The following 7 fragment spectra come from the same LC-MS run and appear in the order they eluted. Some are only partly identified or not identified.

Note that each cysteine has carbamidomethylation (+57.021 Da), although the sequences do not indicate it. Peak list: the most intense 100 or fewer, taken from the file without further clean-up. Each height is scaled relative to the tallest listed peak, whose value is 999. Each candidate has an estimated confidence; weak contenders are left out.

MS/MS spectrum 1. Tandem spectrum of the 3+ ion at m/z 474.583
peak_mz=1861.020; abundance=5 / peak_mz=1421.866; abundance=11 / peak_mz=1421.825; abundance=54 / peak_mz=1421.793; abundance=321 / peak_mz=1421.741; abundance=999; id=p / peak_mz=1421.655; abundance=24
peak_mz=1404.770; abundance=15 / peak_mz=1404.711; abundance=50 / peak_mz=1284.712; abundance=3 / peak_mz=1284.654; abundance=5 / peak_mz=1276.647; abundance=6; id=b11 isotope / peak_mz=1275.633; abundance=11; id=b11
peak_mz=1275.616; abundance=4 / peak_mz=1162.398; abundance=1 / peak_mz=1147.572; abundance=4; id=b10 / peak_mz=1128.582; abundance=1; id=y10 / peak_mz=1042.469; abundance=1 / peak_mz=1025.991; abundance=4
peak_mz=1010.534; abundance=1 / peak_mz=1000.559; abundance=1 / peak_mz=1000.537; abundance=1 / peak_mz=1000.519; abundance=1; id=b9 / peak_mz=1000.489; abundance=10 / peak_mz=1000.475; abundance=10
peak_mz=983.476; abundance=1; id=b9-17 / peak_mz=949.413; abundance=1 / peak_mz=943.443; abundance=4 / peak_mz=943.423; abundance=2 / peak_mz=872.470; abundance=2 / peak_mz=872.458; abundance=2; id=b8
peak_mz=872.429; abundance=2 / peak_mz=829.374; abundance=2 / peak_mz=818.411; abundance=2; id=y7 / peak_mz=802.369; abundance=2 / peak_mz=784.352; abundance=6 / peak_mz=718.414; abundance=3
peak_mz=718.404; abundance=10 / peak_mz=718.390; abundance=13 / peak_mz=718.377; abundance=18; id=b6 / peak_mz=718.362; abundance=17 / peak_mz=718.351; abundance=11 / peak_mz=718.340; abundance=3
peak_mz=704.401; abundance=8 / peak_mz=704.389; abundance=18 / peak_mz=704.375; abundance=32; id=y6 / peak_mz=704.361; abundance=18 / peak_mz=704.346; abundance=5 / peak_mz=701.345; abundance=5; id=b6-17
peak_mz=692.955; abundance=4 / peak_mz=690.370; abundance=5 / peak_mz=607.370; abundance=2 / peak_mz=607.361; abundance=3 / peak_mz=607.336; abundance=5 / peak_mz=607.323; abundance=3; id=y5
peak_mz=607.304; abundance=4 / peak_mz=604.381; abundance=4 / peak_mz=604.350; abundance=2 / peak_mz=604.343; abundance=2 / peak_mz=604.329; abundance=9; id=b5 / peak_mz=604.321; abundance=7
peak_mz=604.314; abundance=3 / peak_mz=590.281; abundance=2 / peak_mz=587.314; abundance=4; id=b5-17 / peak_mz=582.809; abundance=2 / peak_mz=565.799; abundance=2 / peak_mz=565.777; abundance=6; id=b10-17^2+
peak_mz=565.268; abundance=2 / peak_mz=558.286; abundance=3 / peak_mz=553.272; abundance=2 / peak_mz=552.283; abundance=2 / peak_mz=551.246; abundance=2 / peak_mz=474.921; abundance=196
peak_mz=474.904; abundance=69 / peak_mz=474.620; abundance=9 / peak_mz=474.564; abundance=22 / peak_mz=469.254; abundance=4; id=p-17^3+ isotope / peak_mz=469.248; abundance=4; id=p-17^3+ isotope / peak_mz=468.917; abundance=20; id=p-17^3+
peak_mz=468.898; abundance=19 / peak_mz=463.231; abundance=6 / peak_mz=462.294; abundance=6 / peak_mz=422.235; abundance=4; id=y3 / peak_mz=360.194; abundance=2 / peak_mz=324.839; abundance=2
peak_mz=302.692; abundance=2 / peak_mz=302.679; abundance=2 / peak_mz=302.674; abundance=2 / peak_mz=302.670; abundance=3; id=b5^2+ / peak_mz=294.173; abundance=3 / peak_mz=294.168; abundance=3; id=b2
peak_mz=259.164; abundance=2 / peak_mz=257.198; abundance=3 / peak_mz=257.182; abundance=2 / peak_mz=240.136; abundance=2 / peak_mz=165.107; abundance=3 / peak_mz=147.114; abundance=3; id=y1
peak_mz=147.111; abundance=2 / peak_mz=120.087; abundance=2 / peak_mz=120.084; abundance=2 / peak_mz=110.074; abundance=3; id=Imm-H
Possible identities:
#1 HRPVNNPGQFQK (about even)

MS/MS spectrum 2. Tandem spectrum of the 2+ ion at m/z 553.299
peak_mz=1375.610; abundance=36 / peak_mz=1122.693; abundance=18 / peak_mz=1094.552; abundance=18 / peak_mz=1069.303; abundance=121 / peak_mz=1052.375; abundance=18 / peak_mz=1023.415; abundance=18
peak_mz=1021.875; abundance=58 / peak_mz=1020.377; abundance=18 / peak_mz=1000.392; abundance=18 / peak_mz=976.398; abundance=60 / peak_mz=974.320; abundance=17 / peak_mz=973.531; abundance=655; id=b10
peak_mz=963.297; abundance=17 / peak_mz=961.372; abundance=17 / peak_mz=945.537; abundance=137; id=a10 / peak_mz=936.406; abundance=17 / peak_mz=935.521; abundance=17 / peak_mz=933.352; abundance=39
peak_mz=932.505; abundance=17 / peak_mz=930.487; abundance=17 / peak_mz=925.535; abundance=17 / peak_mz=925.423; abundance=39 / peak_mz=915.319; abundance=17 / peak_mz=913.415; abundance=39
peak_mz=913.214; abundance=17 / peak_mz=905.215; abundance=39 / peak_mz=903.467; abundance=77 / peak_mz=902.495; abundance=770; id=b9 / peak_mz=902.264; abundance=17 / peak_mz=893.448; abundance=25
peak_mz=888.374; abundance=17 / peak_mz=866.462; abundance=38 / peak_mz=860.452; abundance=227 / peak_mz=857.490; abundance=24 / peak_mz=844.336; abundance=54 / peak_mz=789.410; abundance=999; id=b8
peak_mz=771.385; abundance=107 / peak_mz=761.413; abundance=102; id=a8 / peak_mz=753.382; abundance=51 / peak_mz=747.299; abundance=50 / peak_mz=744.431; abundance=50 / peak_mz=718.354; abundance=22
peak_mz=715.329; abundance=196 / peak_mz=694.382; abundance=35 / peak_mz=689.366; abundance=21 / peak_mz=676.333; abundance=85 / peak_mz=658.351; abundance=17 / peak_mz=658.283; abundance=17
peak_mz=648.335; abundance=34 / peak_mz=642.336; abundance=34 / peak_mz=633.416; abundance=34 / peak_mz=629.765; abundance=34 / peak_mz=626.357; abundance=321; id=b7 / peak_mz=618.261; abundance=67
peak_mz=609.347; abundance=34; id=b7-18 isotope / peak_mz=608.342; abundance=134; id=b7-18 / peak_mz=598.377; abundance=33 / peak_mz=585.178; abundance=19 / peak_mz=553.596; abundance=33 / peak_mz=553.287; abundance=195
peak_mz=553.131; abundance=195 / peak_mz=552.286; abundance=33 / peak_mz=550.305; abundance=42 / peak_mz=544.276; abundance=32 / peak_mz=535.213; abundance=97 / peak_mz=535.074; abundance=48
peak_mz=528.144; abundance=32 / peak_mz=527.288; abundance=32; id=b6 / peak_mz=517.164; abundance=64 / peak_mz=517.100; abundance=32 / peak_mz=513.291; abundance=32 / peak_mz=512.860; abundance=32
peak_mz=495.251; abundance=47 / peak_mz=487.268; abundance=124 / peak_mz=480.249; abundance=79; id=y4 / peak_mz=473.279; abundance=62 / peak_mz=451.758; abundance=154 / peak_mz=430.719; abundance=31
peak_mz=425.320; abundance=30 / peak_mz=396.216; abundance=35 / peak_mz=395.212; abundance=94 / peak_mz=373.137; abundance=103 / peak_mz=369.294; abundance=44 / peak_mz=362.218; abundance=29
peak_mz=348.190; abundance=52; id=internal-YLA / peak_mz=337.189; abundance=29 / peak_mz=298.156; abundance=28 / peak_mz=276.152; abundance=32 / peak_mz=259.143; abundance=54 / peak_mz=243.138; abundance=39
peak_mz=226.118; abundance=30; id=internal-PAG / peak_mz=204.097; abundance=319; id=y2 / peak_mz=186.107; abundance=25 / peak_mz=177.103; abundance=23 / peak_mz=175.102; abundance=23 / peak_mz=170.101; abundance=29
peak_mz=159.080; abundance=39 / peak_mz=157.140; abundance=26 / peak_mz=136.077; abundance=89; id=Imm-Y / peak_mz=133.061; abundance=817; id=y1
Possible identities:
#1 IPAGSTVYLAN (highly likely)

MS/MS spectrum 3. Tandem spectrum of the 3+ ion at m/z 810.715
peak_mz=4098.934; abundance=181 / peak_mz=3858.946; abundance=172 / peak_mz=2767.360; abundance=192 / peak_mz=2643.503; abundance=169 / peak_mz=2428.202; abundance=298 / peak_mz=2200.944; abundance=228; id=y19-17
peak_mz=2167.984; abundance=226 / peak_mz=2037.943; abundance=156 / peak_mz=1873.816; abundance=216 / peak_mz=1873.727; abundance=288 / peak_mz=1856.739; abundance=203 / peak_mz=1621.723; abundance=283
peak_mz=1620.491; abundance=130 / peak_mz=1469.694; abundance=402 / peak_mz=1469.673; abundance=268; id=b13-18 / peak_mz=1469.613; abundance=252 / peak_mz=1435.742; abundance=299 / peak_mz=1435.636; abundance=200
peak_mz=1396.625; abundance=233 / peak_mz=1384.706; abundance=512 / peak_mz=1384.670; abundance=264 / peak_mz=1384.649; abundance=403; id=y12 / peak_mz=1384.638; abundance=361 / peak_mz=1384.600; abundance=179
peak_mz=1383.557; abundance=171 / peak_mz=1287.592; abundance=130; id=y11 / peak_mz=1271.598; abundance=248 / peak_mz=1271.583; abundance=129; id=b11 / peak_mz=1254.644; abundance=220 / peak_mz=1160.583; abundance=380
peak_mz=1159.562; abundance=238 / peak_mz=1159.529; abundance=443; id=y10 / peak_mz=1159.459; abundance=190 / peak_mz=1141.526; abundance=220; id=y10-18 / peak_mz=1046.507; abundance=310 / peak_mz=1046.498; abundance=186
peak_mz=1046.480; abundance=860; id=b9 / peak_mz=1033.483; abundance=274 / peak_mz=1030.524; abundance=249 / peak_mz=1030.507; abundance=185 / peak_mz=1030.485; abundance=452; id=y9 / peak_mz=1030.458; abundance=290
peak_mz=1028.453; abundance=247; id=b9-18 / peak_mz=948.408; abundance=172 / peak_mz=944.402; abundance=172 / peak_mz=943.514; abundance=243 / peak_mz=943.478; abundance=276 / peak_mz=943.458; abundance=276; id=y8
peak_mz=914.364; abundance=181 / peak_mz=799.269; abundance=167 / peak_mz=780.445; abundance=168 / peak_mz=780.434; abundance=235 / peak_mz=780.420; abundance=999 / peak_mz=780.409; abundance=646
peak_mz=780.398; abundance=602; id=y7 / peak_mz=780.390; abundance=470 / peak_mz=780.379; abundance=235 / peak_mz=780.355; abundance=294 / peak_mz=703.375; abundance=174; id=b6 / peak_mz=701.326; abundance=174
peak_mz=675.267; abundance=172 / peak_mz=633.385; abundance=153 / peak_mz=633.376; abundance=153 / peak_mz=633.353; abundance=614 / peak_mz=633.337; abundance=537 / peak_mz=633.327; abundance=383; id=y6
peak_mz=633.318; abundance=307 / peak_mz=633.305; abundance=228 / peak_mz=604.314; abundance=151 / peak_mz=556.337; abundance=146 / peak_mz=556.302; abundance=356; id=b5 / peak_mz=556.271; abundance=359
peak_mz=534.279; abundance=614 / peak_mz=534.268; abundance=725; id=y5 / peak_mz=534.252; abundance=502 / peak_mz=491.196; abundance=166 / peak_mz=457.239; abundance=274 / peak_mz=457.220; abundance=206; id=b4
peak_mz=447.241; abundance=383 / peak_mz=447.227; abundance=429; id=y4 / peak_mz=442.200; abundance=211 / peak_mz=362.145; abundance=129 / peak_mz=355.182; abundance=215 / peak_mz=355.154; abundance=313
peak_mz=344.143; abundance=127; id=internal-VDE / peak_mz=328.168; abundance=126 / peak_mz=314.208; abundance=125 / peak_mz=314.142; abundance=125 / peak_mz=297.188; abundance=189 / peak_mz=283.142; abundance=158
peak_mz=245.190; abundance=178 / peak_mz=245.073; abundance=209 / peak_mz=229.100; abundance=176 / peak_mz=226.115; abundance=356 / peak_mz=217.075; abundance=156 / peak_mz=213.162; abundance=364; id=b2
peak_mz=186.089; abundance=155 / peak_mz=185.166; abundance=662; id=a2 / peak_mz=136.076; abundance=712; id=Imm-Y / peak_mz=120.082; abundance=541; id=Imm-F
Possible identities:
#1 LVDEVFNNN(+0.98)PQESYFVSGQSR (less likely)
#2 LVDEVFNN(+0.98)NPQESYFVSGQSR (less likely)
#3 LVDEVFN(+0.98)NNPQESYFVSGQSR (less likely)
The site of the modification is ambiguous.

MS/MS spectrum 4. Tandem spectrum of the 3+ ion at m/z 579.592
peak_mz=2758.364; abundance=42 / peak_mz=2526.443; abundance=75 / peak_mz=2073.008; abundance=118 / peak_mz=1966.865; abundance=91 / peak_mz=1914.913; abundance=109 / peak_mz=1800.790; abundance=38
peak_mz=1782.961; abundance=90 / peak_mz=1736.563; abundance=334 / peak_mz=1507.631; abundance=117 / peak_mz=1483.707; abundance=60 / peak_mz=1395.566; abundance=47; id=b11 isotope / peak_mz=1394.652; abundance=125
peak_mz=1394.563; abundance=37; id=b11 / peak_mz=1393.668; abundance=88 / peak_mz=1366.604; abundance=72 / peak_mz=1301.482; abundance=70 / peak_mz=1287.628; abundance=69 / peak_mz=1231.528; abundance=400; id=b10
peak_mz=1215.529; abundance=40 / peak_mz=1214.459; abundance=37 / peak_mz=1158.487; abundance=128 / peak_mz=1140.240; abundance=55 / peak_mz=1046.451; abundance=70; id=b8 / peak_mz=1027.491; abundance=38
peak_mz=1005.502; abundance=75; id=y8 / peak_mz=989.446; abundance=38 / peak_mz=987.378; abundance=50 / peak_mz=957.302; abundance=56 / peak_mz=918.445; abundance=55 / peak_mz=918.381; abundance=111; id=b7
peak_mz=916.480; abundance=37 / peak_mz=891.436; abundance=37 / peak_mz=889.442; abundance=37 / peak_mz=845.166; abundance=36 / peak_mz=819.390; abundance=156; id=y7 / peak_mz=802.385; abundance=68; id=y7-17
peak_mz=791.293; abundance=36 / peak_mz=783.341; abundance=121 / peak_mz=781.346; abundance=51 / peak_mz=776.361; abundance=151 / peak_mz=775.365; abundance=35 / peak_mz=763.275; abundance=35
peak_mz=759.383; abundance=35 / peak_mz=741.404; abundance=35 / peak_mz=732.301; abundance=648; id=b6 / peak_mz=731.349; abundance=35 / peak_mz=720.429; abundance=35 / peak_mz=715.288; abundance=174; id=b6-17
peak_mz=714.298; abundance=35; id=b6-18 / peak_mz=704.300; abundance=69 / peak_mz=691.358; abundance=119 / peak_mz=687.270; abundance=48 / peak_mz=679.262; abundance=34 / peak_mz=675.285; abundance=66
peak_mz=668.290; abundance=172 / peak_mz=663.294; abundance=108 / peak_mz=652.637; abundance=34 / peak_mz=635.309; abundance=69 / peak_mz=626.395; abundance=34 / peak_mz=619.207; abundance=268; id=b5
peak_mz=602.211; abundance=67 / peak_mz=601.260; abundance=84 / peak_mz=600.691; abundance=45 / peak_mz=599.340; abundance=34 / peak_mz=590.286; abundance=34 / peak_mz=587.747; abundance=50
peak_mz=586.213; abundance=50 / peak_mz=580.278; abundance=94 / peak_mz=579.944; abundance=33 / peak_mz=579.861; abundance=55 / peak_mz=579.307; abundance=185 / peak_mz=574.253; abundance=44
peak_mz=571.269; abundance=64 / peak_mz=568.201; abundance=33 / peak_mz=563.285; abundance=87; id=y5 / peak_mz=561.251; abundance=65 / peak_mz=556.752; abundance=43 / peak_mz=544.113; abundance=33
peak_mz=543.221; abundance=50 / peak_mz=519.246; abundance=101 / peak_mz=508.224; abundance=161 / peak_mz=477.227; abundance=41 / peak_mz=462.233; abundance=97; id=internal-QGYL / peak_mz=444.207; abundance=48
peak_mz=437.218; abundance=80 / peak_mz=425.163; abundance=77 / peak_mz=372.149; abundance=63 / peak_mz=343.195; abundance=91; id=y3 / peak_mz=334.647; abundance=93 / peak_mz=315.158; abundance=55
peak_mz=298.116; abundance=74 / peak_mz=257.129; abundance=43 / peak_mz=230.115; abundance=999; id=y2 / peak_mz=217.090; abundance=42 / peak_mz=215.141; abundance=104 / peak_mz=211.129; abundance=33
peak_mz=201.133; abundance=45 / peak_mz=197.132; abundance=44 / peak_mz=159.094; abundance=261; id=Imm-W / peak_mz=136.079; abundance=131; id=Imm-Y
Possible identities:
#1 SCQDQIWQQGYLPN (almost certain)
Species: Gossypium hirsutum

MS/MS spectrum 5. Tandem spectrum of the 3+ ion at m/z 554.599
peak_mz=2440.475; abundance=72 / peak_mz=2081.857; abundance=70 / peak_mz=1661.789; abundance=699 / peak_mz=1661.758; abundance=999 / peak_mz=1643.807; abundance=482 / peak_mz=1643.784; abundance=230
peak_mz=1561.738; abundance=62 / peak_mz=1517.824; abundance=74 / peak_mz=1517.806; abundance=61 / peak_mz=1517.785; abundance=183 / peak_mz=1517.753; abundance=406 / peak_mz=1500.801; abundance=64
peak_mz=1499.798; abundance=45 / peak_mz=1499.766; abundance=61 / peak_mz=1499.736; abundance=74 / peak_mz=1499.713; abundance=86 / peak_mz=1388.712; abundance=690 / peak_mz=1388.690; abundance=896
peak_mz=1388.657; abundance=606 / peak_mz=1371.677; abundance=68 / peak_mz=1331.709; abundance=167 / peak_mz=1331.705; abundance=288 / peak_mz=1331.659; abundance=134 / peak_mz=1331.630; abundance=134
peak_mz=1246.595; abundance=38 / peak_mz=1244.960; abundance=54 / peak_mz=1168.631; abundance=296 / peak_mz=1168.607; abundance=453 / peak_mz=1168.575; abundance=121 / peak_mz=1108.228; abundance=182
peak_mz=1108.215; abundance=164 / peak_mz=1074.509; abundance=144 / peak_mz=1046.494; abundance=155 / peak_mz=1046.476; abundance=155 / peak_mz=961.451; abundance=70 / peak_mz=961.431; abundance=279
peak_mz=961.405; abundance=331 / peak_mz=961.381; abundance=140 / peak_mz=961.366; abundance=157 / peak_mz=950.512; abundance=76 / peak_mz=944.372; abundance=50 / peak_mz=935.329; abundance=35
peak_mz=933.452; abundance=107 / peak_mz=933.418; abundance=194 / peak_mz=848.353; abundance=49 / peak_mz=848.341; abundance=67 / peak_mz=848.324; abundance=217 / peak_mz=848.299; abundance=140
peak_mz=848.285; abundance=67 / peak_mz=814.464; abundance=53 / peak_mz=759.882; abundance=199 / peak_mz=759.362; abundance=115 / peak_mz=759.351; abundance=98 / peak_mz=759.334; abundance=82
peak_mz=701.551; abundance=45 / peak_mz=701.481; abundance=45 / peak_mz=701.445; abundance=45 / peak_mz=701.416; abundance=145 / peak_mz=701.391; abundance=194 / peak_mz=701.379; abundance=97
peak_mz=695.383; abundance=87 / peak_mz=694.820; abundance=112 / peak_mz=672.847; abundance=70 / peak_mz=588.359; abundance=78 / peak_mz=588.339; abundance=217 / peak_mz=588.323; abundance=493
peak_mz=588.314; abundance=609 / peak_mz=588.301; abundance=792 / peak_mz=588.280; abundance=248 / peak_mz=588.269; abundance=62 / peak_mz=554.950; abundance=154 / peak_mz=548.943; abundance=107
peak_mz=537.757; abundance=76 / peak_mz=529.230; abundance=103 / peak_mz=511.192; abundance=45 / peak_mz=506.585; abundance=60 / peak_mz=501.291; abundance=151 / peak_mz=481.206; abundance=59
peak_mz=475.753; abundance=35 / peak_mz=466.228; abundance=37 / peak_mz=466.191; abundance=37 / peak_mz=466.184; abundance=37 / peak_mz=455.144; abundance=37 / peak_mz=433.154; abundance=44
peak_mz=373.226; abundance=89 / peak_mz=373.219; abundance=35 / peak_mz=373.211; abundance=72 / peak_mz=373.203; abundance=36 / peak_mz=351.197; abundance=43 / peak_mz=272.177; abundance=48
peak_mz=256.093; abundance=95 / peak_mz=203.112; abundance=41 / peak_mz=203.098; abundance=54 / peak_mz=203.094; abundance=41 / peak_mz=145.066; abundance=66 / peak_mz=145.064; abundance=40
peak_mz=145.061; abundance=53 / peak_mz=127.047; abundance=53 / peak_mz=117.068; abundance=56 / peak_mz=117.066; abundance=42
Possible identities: unknown

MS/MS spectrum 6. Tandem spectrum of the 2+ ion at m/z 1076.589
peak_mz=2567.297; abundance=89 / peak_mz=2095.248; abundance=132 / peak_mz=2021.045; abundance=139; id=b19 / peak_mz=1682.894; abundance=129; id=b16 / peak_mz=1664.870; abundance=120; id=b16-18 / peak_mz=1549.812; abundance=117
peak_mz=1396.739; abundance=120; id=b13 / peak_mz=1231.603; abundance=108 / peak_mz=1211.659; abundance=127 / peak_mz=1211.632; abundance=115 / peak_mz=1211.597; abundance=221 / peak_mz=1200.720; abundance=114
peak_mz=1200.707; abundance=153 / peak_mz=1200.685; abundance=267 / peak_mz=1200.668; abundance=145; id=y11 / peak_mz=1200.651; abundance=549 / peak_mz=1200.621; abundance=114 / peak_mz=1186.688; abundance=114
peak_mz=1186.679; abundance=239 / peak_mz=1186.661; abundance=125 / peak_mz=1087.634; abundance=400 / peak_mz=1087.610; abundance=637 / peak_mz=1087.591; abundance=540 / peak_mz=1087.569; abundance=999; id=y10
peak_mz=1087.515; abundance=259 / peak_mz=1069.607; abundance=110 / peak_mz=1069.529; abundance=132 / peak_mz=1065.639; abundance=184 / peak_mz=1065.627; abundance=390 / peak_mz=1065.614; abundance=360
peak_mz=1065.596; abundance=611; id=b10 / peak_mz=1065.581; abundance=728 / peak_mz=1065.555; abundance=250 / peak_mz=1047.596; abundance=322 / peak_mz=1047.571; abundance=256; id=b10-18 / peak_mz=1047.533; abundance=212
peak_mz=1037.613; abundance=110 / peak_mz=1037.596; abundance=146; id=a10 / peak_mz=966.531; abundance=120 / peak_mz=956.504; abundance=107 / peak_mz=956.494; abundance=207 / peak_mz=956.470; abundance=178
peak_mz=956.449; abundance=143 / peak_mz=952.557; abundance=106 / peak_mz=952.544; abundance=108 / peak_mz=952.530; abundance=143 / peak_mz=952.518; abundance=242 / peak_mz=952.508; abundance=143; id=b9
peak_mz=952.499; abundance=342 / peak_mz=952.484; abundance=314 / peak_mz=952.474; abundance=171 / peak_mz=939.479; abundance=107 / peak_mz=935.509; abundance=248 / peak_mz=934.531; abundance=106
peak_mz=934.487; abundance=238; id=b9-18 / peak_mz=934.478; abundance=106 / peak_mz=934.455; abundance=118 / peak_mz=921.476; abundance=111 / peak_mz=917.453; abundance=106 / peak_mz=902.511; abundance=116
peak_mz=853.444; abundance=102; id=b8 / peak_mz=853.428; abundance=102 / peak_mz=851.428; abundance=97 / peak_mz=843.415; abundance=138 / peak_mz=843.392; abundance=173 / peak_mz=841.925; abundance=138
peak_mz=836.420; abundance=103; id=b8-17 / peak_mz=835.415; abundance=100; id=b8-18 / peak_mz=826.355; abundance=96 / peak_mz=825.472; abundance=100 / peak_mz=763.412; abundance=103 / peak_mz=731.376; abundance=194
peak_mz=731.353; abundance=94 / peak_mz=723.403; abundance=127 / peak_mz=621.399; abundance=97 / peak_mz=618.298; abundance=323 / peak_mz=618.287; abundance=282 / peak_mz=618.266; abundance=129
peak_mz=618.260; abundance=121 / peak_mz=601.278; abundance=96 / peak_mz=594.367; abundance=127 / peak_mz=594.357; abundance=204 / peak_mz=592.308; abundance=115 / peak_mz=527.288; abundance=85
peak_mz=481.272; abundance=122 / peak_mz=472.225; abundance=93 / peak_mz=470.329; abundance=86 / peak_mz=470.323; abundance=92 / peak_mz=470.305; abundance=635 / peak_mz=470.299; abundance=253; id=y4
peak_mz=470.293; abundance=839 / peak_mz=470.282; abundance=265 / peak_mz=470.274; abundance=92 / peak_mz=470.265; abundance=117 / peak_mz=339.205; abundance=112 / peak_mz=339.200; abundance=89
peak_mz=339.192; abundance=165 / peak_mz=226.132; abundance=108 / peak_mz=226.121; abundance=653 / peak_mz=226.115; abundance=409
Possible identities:
#1 QTIEPNGLVLPSFTNAPQLL (more likely than not)

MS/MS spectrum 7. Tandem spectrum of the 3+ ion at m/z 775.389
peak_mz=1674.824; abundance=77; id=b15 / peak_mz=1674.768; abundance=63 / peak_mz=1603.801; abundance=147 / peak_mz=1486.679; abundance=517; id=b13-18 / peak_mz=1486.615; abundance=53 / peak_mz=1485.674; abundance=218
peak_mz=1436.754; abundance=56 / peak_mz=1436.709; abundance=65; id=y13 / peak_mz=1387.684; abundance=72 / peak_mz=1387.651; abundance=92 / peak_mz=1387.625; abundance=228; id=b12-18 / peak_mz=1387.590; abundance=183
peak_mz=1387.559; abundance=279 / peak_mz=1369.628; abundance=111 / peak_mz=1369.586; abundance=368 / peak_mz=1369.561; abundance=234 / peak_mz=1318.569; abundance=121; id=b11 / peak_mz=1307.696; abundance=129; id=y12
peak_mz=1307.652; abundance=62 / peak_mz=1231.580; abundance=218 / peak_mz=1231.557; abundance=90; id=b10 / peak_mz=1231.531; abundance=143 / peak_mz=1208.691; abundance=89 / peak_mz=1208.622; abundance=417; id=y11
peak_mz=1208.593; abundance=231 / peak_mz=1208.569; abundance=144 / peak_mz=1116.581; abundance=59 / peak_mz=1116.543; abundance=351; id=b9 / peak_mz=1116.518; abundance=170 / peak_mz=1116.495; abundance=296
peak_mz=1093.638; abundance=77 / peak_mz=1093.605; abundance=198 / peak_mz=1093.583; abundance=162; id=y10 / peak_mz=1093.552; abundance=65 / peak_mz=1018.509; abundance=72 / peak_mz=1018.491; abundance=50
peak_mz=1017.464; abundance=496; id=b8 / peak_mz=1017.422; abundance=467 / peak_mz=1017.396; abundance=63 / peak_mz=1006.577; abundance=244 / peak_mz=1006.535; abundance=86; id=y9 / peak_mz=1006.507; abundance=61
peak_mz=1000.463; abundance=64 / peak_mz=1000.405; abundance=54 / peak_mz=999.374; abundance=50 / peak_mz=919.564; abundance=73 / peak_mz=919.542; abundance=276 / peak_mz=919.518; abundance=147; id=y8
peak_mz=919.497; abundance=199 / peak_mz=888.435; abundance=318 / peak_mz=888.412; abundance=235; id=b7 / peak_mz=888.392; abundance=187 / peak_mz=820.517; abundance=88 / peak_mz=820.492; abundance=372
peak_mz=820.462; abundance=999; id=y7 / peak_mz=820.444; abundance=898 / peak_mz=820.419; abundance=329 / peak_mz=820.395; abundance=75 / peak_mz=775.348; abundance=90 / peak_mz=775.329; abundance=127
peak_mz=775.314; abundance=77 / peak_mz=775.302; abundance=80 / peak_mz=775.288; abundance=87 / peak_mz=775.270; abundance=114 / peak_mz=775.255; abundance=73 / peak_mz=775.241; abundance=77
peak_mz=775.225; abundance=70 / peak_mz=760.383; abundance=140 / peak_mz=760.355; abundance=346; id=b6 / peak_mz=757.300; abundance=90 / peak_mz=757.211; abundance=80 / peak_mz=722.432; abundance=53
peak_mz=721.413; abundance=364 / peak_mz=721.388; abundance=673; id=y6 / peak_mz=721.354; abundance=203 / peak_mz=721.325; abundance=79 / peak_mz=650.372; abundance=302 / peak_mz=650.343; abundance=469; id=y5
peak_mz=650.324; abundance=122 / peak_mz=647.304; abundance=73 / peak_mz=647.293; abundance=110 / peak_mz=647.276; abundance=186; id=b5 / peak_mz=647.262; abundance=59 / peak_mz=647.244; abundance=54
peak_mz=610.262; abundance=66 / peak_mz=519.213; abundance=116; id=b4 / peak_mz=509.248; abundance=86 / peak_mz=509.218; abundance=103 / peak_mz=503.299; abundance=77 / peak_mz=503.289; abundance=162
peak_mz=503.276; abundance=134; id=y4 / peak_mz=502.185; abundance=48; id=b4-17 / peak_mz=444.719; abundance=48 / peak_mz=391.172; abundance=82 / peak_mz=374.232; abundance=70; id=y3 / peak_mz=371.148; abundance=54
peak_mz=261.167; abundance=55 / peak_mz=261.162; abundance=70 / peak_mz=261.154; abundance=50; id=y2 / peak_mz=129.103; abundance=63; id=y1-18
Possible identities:
#1 N(+0.98)FQQQLQEVDSSVVAFEINK (about even)
#2 NFQQ(+0.98)QLQEVDSSVVAFEINK (less likely)
#3 NFQ(+0.98)QQLQEVDSSVVAFEINK (less likely)
The site of the modification is ambiguous.

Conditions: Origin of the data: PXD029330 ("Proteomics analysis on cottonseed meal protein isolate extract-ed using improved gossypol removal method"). Material from Gossypium hirsutum was analysed. Proteolysis: trypsin. The instrument used was TripleTOF 6600.